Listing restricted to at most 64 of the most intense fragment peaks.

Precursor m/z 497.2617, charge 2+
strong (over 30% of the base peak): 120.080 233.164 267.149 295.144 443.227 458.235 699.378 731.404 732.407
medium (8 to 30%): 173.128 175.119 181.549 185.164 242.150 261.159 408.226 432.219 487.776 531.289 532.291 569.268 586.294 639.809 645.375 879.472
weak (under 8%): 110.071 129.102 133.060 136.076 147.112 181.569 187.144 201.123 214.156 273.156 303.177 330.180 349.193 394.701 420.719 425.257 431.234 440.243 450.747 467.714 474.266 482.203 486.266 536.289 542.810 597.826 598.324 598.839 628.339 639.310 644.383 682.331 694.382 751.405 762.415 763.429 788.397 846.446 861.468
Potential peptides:
1. FFLQPGER 0.98
PTMs: none
Molecular formula: C47H68N12O12
Monoisotopic mass: 992.5080 Da
Mass error: +0.9 ppm
Organism: Mus musculus
Neutral mass: 992.509 Da
Residues the ladder does not order: P5-E7
Annotation:
| m/z | ion |
|---|---|
| 175.119 | y1 |
| 458.235 | y4 |
| 586.294 | y5 |
| 699.378 | y6 |
| 846.446 | y7 |
| 295.144 | b2 |
| 408.226 | b3 |
| 536.289 | b4 |
| 569.268 | y5-NH3 |
| 267.149 | a2 |
| 120.080 | immonium F |

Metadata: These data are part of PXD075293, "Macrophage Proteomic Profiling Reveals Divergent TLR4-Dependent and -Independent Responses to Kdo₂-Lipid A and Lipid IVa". Taxon: Mus musculus. Experimental condition: strain: immortalized bone-marrow-derived macrophages (iBMDM); material: cells; genotype: wild type; treatment: Pam3CSK4 priming then transfected Kdo2-lipid A (double stimulation); time: 6 h priming then 24 h transfection. Protein digestion was performed with trypsin. Fragmentation: HCD; instrument: LTQ Orbitrap Elite.